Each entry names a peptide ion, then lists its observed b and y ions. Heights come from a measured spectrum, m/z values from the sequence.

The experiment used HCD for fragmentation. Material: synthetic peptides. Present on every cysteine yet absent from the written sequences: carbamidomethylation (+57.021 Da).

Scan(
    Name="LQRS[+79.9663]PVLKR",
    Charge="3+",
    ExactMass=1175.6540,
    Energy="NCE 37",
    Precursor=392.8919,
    peaks={175.12: (999, "y1"), 242.15: (40, "b2"), 303.21: (330, "y2"), 306.71: (50, "y5++"), 416.30: (909, "y3"), 515.37: (250, "y4"), 565.25: (40, "b4"), 612.42: (190, "y5")}
)

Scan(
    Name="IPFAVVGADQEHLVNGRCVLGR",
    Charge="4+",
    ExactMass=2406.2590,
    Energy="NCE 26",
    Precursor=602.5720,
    peaks={211.14: (235, "b2"), 427.57: (59, "y11+++"), 429.25: (59, "b4"), 515.78: (59, "y9++"), 528.32: (59, "b5"), 551.61: (59, "y14+++"), 572.32: (118, "y10++"), 594.30: (529, "y16+++"), 601.99: (764, "b17+++"), 627.32: (999, "y17+++"), 627.39: (59, "b6"), 640.85: (118, "y11++"), 660.35: (588, "y18+++"), 684.03: (588, "y19+++"), 705.38: (118, "y12++"), 733.05: (646, "y20+++"), 765.40: (294, "y21+++"), 826.92: (59, "y14++"), 890.95: (411, "y16++"), 940.48: (294, "y17++")}
)

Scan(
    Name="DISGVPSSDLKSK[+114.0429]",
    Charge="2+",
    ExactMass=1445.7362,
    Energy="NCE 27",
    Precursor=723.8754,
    peaks={229.12: (80, "b2"), 316.15: (30, "b3"), 348.19: (20, "y2"), 373.17: (170, "b4"), 472.24: (140, "b5"), 476.28: (40, "y3"), 488.26: (200, "y8++"), 537.79: (10, "y9++"), 589.37: (50, "y4"), 609.82: (10, "y11++"), 704.39: (10, "y5"), 791.43: (30, "y6"), 878.46: (30, "y7"), 975.51: (999, "y8"), 1074.58: (10, "y9"), 1131.60: (20, "y10"), 1218.63: (30, "y11")}
)

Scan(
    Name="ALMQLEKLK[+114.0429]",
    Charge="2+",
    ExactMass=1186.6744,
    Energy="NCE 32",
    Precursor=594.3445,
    peaks={185.13: (819, "b2"), 261.16: (549, "y1"), 374.24: (310, "y2"), 502.33: (949, "y3"), 631.38: (729, "y4"), 744.46: (999, "y5"), 872.52: (430, "y6"), 1003.56: (619, "y7")}
)

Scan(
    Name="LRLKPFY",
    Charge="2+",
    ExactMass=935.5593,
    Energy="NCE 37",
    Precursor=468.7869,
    peaks={182.08: (170, "y1"), 270.19: (240, "b2"), 304.72: (350, "b5++"), 329.15: (130, "y2"), 378.25: (50, "b6++"), 383.28: (80, "b3"), 426.20: (110, "y3"), 511.37: (999, "b4"), 755.49: (60, "b6")}
)